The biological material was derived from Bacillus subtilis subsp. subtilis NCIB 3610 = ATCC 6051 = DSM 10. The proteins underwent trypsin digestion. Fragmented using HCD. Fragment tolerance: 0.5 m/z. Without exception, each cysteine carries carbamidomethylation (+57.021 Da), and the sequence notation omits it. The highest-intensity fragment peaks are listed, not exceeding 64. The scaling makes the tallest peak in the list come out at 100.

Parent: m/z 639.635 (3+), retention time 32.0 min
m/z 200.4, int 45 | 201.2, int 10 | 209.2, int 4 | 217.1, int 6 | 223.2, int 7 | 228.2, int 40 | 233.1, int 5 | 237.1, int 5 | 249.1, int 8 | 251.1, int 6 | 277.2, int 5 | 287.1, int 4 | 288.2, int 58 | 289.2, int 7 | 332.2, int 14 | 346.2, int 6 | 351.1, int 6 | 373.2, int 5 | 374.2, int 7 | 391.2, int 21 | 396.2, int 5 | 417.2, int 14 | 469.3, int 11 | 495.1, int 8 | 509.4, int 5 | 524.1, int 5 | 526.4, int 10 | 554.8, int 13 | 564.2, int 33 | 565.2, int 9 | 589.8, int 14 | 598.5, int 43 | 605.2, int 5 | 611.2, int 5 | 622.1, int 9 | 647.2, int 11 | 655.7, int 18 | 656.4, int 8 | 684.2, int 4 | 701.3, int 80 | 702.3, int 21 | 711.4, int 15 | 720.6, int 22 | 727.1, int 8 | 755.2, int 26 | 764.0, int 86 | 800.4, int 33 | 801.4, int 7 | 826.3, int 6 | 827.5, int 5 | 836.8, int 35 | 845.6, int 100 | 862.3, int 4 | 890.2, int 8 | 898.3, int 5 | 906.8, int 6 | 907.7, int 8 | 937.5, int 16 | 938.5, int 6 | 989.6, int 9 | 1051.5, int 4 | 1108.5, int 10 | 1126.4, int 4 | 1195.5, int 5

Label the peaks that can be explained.
a2 200.4, y3++ 209.2, b2 228.2, y2 288.2, b3-H2O 373.2, b3-NH3 374.2, b3 391.2, y3 417.2, y7++ 469.3, y8++ 526.4, y9++ 554.8, y4 564.2, y4 isotope 565.2, y10++ 598.5, y11-H2O++ or y11-NH3++ 647.2, y11++ 655.7, y5-NH3 684.2, y5 701.3, y5 isotope 702.3, y12-H2O++ 711.4, y12++ 720.6, y13++ 764.0, y6 800.4, y6 isotope 801.4, y14++ 845.6, y7 937.5, y7 isotope 938.5, y8 1051.5, y9 1108.5, y10 1195.5

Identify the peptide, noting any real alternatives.
NLYSEDSGNHVHFEIR
Est. probability: 99%

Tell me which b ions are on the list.
b2 and b3.